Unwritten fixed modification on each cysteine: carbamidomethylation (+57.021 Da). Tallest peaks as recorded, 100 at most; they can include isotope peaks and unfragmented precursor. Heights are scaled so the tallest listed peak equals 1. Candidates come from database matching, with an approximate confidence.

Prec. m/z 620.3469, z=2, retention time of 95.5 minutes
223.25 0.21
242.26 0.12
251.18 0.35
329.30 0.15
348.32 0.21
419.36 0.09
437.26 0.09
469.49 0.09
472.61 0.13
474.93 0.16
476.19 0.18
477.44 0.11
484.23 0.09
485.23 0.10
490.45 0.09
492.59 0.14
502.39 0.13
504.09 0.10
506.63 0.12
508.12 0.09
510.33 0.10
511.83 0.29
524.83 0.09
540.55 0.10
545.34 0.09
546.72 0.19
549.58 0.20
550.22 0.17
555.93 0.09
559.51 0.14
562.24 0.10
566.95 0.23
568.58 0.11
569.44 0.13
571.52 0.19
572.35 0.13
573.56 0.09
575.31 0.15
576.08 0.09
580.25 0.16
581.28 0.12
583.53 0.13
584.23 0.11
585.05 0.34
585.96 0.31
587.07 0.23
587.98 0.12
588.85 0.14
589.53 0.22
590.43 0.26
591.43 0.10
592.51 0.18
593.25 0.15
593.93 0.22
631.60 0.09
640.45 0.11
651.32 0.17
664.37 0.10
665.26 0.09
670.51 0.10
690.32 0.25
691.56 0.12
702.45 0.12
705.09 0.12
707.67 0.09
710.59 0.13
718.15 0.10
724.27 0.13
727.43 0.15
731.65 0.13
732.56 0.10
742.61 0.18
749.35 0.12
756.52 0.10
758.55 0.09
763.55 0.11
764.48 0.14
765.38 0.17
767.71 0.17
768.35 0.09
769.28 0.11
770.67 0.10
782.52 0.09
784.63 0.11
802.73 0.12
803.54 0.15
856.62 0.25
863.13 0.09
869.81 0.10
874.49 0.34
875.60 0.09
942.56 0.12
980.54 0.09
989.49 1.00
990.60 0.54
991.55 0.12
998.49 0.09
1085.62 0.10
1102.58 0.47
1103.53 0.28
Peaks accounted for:
242.26	y2
251.18	b2
437.26	b4
476.19	y4
550.22	b5
651.32	b6
690.32	y6
764.48	b7
874.49	y8
875.60	y8 iso1
989.49	y9
990.60	y9 iso1
998.49	b9
1102.58	y10
1103.53	y10 iso1
Candidate: HLDALTLFSSK(+8.01)
Match probability: 0.99
Modified residues: a heavy SILAC label on K11
Bond coverage: 8 of 10
Protein: Microtubule-actin cross-linking factor 1, isoforms 1/2/3/4/5 (MACF1, Q9UPN3)
Location: 3062-3072
Residues the ladder does not order: F8-S9, S10-K11

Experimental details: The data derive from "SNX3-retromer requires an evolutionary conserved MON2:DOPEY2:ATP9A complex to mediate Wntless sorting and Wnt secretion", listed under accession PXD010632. Sample: Homo sapiens. Experimental condition: strain: RPE-1; material: cell lysate; extract: GFP nanotrap immunoprecipitation; silac channels: GFP (light), GFP-SNX3 (medium), GFP-SNX12 (heavy). Proteolysis: trypsin. The measurements used LTQ Orbitrap Velos as the mass spectrometer and CID for fragmentation. MS2 resolution: low (0.5 m/z tolerance).